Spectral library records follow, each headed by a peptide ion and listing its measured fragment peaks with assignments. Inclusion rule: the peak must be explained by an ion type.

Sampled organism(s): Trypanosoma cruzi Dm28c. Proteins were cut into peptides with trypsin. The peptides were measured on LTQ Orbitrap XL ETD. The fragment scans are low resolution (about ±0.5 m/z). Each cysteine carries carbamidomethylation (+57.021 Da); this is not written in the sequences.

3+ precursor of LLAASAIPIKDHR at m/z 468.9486
199.10 7 a2
227.10 7 b2
312.13 7 y2
410.21 2 y3-NH3
518.89 7 y9^2
547.39 2 b11^2
554.45 12 y10^2
589.98 100 y11^2
646.53 7 y12^2
ID confidence: 98%

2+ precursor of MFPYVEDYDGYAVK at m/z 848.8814
261.13 2 b2-H2O
537.28 3 y5
638.30 3 b5
639.37 1 b5 M+1
652.33 3 y6
709.96 100 y12^2
767.42 3 b6
783.59 5 y13^2
815.44 6 y7
816.42 2 y7 M+1
882.31 2 b7
930.37 7 y8
931.40 3 y8 M+1
1059.39 14 y9
1060.42 6 y9 M+1
1158.46 11 y10
1159.48 5 y10 M+1
1321.57 3 y11
1418.58 9 y12
1419.65 5 y12 M+1
ID confidence: 99%